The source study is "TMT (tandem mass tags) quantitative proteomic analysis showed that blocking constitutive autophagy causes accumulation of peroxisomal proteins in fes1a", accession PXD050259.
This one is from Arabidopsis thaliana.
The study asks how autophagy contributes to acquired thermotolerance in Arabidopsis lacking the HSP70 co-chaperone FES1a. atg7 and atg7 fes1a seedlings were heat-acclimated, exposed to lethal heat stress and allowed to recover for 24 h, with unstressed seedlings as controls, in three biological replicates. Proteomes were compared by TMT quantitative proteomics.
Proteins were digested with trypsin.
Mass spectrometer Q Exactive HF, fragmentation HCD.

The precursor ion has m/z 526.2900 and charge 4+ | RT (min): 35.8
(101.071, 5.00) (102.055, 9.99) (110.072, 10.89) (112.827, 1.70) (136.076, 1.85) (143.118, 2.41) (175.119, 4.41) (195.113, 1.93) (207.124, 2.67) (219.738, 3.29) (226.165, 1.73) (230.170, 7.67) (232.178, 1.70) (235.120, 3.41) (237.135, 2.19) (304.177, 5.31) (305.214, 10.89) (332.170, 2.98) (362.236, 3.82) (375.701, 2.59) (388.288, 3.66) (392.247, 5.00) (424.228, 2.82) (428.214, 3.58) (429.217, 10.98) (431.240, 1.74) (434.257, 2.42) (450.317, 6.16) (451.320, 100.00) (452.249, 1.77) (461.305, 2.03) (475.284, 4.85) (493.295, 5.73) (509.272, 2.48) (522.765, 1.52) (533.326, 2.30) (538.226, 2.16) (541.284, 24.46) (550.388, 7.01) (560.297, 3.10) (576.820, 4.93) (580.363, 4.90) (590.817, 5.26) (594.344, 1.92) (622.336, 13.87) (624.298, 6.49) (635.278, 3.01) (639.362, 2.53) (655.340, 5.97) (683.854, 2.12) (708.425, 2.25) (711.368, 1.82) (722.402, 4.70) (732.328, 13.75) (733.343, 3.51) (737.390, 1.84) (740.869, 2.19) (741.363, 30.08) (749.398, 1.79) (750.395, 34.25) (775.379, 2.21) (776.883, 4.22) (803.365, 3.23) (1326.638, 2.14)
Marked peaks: 101.071 [immonium Q], 102.055 [immonium E], 110.072 [immonium H], 195.113 [internal PP], 207.124 [internal PH-28], 226.165 [y1^2], 235.120 [internal PH], 237.135 [internal HV], 305.214 [whole tag], 332.170 [internal PPH], 392.247 [b1], 431.240 [internal PPHV], 451.320 [y1], 475.284 [b2-18], 493.295 [b2], 541.284 [b7^2], 550.388 [y2], 590.817 [b8^2], 594.344 [a3], 622.336 [b3], 635.278 [internal PHVEGD], 655.340 [b9^2], 683.854 [b10^2], 722.402 [a4], 741.363 [b11^2], 750.395 [b4], 776.883 [b12^2]
Sequence: [TMTpro]-STEQPPHVEGDAVK[TMTpro]
How sure: 0.99
PTMs: a TMTpro tag on the N-terminus and a TMTpro tag on K14
Theoretical neutral mass: 2101.1301 Da
Precursor error: +0.4 ppm
Intensity explained: 70%